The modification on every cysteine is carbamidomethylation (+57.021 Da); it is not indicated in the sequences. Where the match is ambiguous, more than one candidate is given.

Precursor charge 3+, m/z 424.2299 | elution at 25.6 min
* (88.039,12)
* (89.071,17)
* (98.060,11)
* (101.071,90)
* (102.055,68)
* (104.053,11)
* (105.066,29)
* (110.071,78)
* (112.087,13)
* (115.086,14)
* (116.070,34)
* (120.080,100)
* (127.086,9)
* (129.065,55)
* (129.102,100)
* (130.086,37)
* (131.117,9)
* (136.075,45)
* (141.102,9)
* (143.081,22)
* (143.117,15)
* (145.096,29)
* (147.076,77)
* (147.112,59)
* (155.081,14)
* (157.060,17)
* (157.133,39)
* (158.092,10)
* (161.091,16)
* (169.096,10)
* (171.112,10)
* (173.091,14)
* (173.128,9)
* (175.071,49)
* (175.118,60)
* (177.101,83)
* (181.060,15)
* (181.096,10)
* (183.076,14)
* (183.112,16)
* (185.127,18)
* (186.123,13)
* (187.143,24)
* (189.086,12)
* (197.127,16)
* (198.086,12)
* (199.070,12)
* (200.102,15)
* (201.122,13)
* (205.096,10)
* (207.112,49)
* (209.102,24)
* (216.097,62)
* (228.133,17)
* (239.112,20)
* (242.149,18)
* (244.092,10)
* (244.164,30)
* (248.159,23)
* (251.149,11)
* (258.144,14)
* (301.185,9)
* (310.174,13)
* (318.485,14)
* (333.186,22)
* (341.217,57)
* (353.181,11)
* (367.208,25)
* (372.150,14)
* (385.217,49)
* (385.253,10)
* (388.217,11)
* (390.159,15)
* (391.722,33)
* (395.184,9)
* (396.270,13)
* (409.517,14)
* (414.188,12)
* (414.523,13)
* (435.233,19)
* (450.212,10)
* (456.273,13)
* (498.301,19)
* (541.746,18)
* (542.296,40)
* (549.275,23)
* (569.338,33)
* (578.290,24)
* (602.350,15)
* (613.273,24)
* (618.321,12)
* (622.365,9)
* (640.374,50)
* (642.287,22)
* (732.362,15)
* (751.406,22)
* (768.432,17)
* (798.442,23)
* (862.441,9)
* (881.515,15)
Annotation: 147.112: y1+, 248.159: y2+, 385.217: y3+, 498.301: y4+, 569.338: y5+, 640.374: y6+, 768.432: y7+, 881.515: y8+, 175.071: b2+, 390.159: b4+, 129.102: y1-H2O+, 130.086: y1-NH3+, 116.070: y2-NH3++, 367.208: y3-H2O+, 622.365: y6-H2O+, 751.406: y7-NH3+, 157.060: b2-H2O+, 244.092: b3-H2O+, 372.150: b4-H2O+, 147.076: a2+, 101.071: immonium Q, 110.071: immonium H
ID: SSSQLQAAIHTK 0.99
Mods: none | Formula: C53H91N17O19 | From protein: Golgin A4 (GOLGA4, A0A671YR02) | Taxon: Sparus aurata | Residues the ladder does not order: S3-Q4

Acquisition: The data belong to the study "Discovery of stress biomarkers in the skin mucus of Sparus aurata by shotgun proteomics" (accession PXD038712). Sample origin: Sparus aurata. The sample: material: skin mucus; treatment: hypoxia. The enzyme used for digestion was trypsin. Spectrometer: Q Exactive.